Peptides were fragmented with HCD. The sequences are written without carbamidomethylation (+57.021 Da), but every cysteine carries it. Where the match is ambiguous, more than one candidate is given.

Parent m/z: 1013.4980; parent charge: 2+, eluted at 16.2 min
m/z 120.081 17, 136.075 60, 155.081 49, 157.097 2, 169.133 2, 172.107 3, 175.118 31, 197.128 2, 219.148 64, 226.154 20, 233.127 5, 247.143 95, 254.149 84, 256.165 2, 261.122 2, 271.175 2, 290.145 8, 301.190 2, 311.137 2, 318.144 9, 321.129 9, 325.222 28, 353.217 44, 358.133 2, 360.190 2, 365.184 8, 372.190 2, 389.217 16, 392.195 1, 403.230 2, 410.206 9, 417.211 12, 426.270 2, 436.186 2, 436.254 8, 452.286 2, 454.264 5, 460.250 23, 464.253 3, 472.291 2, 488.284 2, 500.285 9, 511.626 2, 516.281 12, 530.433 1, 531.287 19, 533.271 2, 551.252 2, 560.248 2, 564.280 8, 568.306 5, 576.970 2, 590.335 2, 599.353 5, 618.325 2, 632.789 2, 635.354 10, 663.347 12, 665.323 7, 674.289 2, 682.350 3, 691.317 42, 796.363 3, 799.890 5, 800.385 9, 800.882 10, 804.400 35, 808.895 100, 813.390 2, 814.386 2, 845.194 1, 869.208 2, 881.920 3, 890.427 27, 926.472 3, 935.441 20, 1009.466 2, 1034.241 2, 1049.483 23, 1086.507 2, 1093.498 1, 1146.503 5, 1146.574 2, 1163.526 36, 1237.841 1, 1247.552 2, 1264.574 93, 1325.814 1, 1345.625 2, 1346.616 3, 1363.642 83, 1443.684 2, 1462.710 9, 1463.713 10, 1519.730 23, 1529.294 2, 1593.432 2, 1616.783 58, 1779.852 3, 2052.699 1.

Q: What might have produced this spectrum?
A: VFYPGVVTNNMICAGLDR (confident, 99%)

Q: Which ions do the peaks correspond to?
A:
* 120.081 = imm. F
* 136.075 = imm. Y
* 155.081 = PG internal
* 157.097 = GV internal
* 175.118 = y_1
* 219.148 = a_2
* 233.127 = YP-CO internal
* 247.143 = b_2
* 254.149 = PGV internal
* 256.165 = GVV internal
* 261.122 = YP internal
* 290.145 = y_2
* 311.137 = FY internal
* 318.144 = YPG internal
* 353.217 = PGVV internal
* 392.195 = b_3-H2O
* 403.230 = y_3
* 410.206 = b_3
* 417.211 = YPGV internal
* 454.264 = PGVVT internal
* 460.250 = y_4
* 531.287 = y_5
* 564.280 = b_5
* 568.306 = PGVVTN internal
* 632.789 = y_11^2
* 635.354 = a_6
* 663.347 = b_6
* 674.289 = y_6-NH3
* 691.317 = y_6
* 799.890 = y_15-H2O^2
* 800.385 = y_15-NH3^2
* 800.882 = y_15-NH3^2+i
* 804.400 = y_7
* 808.895 = y_15^2
* 881.920 = y_16-NH3^2
* 890.427 = y_16^2
* 935.441 = y_8
* 1049.483 = y_9
* 1146.503 = y_10-NH3
* 1163.526 = y_10
* 1247.552 = y_11-NH3
* 1264.574 = y_11
* 1345.625 = y_12-H2O
* 1346.616 = y_12-NH3
* 1363.642 = y_12
* 1462.710 = y_13
* 1463.713 = y_13+i
* 1519.730 = y_14
* 1616.783 = y_15
* 1779.852 = y_16

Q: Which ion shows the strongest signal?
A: Assignment for m/z 808.895: y_15^2, i.e. the last 15 residues (PGVVTNNMICAGLDR), charge 2+.

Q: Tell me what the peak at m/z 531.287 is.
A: Identity of m/z 531.287: y_5 - the last 5 residues (AGLDR), charge 1+.

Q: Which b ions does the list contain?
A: b2, b3, b5 and b6.

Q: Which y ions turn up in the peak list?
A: y1, y2, y3, y4, y5, y6, y7, y8, y9, y10, y11, y12, y13, y14, y15 and y16.